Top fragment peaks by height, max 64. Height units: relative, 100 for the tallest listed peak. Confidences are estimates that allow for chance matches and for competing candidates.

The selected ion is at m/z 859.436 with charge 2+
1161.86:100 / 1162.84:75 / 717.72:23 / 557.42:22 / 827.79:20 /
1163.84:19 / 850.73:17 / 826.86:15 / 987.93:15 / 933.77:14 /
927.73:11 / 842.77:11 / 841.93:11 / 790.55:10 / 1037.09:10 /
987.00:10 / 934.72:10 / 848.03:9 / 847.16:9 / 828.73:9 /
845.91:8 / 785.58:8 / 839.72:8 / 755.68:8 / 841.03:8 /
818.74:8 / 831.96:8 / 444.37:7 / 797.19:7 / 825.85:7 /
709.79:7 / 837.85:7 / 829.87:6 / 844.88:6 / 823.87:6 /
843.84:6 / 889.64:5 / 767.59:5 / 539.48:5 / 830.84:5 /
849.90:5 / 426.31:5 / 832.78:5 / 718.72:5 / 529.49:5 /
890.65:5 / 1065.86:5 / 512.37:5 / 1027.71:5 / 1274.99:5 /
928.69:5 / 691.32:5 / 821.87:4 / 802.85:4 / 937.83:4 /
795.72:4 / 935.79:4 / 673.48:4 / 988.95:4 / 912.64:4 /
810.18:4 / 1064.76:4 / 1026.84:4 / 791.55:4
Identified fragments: b5-H2O 426.31; b5 444.37; a6 529.49; b6-H2O 539.48; b6 557.42; y6 673.48; b8-H2O 767.59; b8 785.58; prec-H2O++ 850.73; y8 933.77; y8 M+1 934.72; b10-H2O 1027.71; y9 1064.76; y10 1161.86; y10 M+1 1162.84; y11 1274.99
Peptide: ISGADIPMPYAANLER
Confidence in the match: 0.90
Modifications: none; Elemental formula: C75H120N20O24S; Calculated mass: 1716.8505 Da; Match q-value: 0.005; Measured neutral mass: 1716.857 Da

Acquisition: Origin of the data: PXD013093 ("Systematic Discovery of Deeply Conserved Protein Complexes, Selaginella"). Sampled organism(s): Selaginella moellendorffii. The sample: run type: fraction series; material: green tissue; extract: native protein extract, size exclusion chromatography; fraction: SEC fraction 04. Digestion enzyme: trypsin. The instrument used was Orbitrap Fusion Lumos. Fragment m/z values are accurate only to about 0.5.